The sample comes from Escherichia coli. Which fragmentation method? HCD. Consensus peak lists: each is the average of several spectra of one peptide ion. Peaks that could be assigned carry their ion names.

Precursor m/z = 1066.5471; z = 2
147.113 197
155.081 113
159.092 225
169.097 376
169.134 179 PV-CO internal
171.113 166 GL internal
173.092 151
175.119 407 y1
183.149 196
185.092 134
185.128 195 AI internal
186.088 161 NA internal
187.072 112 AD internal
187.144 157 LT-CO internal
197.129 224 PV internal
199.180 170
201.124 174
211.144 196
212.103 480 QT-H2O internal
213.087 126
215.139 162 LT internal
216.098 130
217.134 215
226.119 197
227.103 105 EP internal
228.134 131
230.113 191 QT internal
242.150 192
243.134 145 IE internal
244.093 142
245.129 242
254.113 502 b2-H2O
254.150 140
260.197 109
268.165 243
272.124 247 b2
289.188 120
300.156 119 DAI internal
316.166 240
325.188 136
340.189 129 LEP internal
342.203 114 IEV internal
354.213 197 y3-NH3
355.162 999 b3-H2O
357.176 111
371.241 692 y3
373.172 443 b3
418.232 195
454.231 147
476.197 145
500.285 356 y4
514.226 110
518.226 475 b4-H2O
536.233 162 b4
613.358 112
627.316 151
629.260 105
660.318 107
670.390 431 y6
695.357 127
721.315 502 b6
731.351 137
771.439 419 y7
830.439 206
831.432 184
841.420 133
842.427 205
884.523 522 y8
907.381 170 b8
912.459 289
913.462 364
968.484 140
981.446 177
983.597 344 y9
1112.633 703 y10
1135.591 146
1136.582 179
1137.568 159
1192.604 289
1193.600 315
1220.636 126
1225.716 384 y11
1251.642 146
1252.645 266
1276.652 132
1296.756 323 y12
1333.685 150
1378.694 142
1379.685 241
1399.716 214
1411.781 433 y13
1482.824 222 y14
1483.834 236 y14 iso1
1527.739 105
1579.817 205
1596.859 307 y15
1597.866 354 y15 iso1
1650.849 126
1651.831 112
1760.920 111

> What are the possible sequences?
(+42.01)-TQTYNADAIEVLTGLEPVR, 0.99

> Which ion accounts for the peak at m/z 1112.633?
The peak at m/z 1112.633 is the ion y10, which here means the last 10 residues (EVLTGLEPVR), charge 1+.

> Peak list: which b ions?
b2, b3, b4, b6 and b8.

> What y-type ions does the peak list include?
y1, y3, y4, y6, y7, y8, y9, y10, y11, y12, y13, y14 and y15.